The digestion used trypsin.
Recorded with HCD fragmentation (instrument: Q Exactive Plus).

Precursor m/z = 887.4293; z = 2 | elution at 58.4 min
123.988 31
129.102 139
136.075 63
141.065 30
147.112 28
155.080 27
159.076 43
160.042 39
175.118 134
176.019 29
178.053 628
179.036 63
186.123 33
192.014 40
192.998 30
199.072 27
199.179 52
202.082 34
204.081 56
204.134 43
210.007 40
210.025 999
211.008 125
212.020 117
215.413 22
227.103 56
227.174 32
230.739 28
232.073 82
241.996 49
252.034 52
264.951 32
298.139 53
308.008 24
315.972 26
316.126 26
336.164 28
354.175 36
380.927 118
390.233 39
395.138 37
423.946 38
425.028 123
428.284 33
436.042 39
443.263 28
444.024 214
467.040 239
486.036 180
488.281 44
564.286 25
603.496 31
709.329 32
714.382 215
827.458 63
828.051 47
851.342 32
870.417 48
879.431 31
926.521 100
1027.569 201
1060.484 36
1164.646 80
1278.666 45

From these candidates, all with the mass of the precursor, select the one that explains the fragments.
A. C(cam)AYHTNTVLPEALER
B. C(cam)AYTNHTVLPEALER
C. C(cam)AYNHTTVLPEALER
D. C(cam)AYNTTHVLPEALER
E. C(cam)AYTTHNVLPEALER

B, C(cam)AYTNHTVLPEALER.

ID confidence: very high
Assigned peaks:
mz,ion
136.075,imm(Y)
175.118,y1
204.081,a2
232.073,b2
298.139,PEA internal
395.138,b3
488.281,y4
714.382,y6
827.458,y7
926.521,y8
1027.569,y9
1060.484,b9
1164.646,y10
1278.666,y11